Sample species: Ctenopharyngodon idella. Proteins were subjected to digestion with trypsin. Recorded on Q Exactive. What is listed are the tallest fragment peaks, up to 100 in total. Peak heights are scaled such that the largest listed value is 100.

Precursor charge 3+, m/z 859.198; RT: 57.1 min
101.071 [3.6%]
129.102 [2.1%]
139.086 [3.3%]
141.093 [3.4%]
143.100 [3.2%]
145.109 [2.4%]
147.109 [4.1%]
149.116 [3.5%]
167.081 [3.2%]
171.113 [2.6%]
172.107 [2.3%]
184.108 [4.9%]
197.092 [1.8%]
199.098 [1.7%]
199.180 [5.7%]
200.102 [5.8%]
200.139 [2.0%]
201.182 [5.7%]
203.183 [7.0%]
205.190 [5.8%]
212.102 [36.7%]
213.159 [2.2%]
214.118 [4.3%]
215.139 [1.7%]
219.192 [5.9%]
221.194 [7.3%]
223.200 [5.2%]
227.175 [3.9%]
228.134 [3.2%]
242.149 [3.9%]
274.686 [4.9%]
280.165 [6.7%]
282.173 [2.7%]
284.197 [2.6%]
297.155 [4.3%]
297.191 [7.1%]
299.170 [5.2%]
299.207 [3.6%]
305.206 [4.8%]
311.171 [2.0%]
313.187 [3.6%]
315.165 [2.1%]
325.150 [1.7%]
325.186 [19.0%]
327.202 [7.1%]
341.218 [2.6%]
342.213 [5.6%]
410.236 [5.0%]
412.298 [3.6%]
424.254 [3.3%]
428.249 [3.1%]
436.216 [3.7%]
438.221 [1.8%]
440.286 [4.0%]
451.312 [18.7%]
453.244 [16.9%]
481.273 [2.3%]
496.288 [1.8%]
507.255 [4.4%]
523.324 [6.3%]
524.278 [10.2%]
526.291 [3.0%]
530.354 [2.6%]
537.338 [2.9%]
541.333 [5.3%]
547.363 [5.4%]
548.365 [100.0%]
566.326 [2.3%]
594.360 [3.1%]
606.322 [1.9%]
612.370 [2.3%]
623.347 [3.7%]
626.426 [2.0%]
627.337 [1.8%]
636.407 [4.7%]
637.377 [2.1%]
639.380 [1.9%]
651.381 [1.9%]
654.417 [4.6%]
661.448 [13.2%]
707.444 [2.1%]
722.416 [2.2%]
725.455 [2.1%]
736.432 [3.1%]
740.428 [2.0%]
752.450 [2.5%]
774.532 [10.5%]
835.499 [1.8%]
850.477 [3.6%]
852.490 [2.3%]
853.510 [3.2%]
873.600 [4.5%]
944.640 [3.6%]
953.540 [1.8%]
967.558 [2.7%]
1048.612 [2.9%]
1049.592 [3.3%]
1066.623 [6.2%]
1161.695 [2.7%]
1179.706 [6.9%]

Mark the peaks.
101.071 (immonium Q), 171.113 (LG internal), 172.107 (AQ-CO internal), 184.108 (PN-CO internal), 199.180 (a(2)), 200.102 (AQ internal), 200.139 (NI-CO internal), 212.102 (PN internal), 213.159 (VL internal), 214.118 (GGV internal), 215.139 (TI internal), 227.175 (b(2)), 228.134 (NI internal), 242.149 (IQ internal), 274.686 (y(2)++), 284.197 (b(3)), 299.170 (QAV internal), 313.187 (IAQ internal), 315.165 (GGVT internal), 325.186 (LPN internal), 327.202 (LGGV internal), 341.218 (b(4)), 424.254 (VLPN internal), 440.286 (b(5)), 451.312 (y(1)), 453.244 (PNIQ internal), 523.324 (b(6)-H2O), 524.278 (PNIQA internal), 541.333 (b(6)), 548.365 (y(2)), 623.347 (PNIQAV internal), 626.426 (a(7)), 636.407 (b(7)-H2O), 654.417 (b(7)), 661.448 (y(3)), 707.444 (b(8)-H2O), 725.455 (b(8)), 774.532 (y(4)), 835.499 (b(9)-H2O), 853.510 (b(9)), 873.600 (y(5)), 944.640 (y(6)), 967.558 (b(11)), 1048.612 (b(12)-H2O), 1049.592 (b(12)-NH3), 1066.623 (b(12)), 1161.695 (b(13)-H2O), 1179.706 (b(13))

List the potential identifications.
1) LLGGVTIAQGGVLPNIQAVLLPK(+304.21) 99%